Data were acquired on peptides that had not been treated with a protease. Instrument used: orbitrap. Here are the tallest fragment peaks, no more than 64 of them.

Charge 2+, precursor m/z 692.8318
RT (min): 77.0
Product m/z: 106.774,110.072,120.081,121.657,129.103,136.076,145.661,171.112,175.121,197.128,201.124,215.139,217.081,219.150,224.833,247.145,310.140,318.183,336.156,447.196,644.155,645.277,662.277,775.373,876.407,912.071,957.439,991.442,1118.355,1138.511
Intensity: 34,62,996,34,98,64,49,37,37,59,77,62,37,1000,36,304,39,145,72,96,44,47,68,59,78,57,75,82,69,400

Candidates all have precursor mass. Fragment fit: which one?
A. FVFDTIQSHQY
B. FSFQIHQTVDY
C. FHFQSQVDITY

A

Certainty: firm, 99%
Ions assigned:
m/z 219.150: a2
m/z 120.081: imm F
m/z 1138.511: y9
m/z 247.145: b2
m/z 447.196: y3
m/z 991.442: y8
m/z 876.407: y7
m/z 662.277: y5
m/z 136.076: imm Y
m/z 215.139: internal-TI
m/z 110.072: imm H
m/z 197.128: internal-TI-H2O
m/z 775.373: y6
m/z 310.140: y2
m/z 217.081: internal-DT